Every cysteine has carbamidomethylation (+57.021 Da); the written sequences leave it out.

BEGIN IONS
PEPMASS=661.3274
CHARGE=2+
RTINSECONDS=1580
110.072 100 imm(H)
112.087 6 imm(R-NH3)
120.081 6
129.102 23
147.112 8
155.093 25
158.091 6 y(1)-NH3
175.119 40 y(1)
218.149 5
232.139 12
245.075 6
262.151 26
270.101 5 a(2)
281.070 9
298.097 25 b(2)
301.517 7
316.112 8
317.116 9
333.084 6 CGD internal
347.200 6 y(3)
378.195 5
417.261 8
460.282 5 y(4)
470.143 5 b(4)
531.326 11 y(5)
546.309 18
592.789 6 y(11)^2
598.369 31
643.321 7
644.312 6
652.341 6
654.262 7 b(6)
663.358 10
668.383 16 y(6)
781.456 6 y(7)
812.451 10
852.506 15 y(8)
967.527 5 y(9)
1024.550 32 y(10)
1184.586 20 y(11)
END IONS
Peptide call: HCGDALHAITAR
Match confidence: 99%
Mods: only the fixed ones | Elemental formula: C54H88N20O17S | Calculated mass: 1320.6357 Da | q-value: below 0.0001

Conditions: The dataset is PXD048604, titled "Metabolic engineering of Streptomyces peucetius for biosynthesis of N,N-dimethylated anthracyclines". The sample was obtained from Streptomyces peucetius subsp. caesius. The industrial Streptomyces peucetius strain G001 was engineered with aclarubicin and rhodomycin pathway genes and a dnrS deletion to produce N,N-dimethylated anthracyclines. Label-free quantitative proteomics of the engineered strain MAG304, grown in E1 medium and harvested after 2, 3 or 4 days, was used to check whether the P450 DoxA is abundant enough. The enzyme used for digestion was trypsin. Acquisition: HCD on Q Exactive HF.